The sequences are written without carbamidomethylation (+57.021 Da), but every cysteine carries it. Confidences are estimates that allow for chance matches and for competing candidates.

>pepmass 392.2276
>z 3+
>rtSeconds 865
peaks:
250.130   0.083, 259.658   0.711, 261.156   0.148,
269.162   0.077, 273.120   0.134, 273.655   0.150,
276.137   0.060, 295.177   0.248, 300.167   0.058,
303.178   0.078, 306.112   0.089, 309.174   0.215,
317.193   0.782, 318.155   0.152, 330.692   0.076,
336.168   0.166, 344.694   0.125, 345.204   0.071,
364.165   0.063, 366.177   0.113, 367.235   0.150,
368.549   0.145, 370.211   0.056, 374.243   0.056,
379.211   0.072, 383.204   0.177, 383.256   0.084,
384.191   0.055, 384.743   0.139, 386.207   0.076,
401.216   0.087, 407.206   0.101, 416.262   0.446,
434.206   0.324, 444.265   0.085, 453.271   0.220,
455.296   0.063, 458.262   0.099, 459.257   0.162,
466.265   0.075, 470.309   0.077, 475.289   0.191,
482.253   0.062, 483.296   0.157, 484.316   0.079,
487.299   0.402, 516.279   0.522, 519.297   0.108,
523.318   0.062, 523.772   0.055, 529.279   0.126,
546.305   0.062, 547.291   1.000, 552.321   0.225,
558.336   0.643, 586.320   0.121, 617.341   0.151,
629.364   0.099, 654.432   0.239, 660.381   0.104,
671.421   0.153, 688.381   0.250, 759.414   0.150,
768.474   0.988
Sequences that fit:
* APTHPLAAVAAR [confident, 99%]
Chemical formula: C52H87N17O14
Matched intensity: 47%
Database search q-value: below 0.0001
From protein: Lipoprotein (MXAN_1162, Q1DD51)
Species: Myxococcus xanthus
Measured neutral mass: 1173.661 Da
Marked peaks: 317.193 -> y(3) | 416.262 -> y(4) | 487.299 -> y(5) | 558.336 -> y(6) | 671.421 -> y(7) | 768.474 -> y(8) | 384.743 -> y(8)^2 | 453.271 -> y(9)^2 | 552.321 -> y(11)^2 | 368.549 -> y(11)^3 | 407.206 -> b(4) | 617.341 -> b(6) | 309.174 -> b(6)^2 | 688.381 -> b(7) | 344.694 -> b(7)^2 | 759.414 -> b(8) | 300.167 -> y(3)-NH3 | 379.211 -> a(4) | 660.381 -> a(7) | 318.155 -> int. PTH-H2O | 336.168 -> int. PTH | 546.305 -> int. PTHPL
Further peaks fit a co-eluting peptide: KVTEAGLTINK/3 at m/z 391.90, with 261.156 -> y(2) | 374.243 -> y(3) | 458.262 -> b(4) | 475.289 -> y(4) | 586.320 -> b(6)

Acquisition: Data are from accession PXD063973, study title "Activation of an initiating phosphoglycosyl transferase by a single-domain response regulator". The origin of the sample is Myxococcus xanthus DK 1622. Conditions of this sample: strain: DK1622 background; material: cells. Digestion was done with trypsin. Acquired on Orbitrap Exploris 480 with HCD.